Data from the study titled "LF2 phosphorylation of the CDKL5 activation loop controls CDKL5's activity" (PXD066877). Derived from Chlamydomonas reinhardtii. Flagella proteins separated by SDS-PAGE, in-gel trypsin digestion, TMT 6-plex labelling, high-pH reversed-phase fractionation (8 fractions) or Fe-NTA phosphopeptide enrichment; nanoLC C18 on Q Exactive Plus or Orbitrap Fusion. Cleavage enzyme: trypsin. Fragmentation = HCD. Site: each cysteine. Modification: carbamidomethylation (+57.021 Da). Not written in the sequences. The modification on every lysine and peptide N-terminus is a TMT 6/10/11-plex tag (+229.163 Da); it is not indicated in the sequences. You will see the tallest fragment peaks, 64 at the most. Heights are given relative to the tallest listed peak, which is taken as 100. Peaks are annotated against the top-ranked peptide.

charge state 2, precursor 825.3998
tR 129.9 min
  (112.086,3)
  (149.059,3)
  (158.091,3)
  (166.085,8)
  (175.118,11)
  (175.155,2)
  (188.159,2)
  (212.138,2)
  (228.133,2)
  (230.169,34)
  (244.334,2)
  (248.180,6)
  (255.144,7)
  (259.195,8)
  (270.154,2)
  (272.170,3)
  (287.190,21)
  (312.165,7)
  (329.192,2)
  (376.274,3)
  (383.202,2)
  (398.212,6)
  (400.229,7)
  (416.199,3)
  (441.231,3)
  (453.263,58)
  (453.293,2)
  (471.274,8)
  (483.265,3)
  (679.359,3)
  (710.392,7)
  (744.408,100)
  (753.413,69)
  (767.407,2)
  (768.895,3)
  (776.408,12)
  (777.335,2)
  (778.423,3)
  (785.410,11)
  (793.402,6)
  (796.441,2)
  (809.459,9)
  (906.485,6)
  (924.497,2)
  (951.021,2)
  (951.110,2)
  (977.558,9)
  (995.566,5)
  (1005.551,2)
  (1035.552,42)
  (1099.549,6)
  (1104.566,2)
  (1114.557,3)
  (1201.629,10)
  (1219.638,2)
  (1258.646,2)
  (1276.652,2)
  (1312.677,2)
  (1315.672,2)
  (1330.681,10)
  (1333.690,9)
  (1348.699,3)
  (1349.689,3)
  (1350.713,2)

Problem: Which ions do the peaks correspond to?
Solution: y1 at 175.118, y2 at 272.170, y3 at 329.192, y4 at 400.229, y10 at 1099.549, b1 at 287.190, b5 at 777.335, y1-NH3 at 158.091, y2-NH3 at 255.144, y3-NH3 at 312.165, y4-NH3 at 383.202, y5-CH4SO at 483.265, y7-CH4SO at 710.392, y8-CH4SO at 809.459, y10-CH4SO at 1035.552, b3-H3PO4 at 453.263, b5-H3PO4 at 679.359, b6-H3PO4 at 778.423, b7-H3PO4 at 906.485, b8-H3PO4 at 1005.551, a1 at 259.195, precursor-H3PO4++ at 776.408, precursor-CH4SO++ at 793.402, immonium R-NH3 at 112.086, whole tag at 230.169

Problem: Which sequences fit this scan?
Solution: GPS[Phospho]PEVQVM[Oxidation]AGPR
Assignment confidence: 0.99

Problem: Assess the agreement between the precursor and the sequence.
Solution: The m/z calculates to 825.3996, so the error is +0.2 ppm.

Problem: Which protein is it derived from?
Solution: non-specific serine/threonine protein kinase (CHLRE_01g001800v5, A0A2K3E4Q7), residues 586 to 598.

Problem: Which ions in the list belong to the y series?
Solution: y1, y2, y3, y4 and y10.

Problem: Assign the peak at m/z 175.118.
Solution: The ion y1 gives the peak at m/z 175.118; it corresponds to the last residue (R), charge 1+.